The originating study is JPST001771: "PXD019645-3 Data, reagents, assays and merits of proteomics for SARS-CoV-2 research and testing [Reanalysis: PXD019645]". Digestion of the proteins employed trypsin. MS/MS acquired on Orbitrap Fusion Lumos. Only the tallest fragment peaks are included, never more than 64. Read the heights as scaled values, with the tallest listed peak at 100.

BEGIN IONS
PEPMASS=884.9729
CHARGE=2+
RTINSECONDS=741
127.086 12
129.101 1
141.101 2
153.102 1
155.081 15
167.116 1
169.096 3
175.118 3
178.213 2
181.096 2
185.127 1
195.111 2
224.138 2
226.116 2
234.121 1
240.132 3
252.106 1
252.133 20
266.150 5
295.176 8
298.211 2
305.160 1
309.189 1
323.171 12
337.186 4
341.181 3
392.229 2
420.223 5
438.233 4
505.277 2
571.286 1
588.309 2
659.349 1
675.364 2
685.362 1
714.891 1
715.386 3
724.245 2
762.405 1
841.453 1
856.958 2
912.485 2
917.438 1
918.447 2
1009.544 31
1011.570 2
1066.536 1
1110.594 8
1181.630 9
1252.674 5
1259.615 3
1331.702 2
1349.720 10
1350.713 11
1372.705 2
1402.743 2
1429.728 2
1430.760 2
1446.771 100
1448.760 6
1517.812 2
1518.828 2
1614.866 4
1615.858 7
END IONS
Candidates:
1. GPPAPPAATPAGVYTVFR, probability 99%
Formula: C83H125N21O22; Precursor mass error: +0.2 ppm; Intensity explained: 89%; Bonds covered: 12 of 17; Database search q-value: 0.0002; Measured neutral mass: 1767.931 Da; Order not shown by the fragments: G1-P2, G12-V13, Y14-F17
Fragment matches: 175.12 [y1] | 685.36 [y5] | 841.45 [y7] | 912.49 [y8] | 1009.54 [y9] | 505.28 [y9++] | 1110.59 [y10] | 1181.63 [y11] | 1252.67 [y12] | 1349.72 [y13] | 675.36 [y13++] | 1446.77 [y14] | 1517.81 [y15] | 1614.87 [y16] | 155.08 [b2] | 252.13 [b3] | 323.17 [b4] | 420.22 [b5] | 588.31 [b7] | 659.35 [b8] | 1331.70 [y13-H2O] | 714.89 [y14-H2O++] | 234.12 [b3-H2O] | 305.16 [b4-H2O] | 1429.73 [b16-H2O] | 127.09 [a2] | 224.14 [a3] | 295.18 [a4] | 392.23 [a5] | 141.10 [int PA-CO] | 167.12 [int PP-CO] | 169.10 [int PA] | 195.11 [int PP] | 226.12 [int PAG] | 240.13 [int PAA] | 266.15 [int PPA] | 337.19 [int APPA] | 341.18 [int PAAT] | 438.23 [int PPAAT] | 1350.71 [y13 iso1] | 1518.83 [y15 iso1] | 1615.86 [y16 iso1]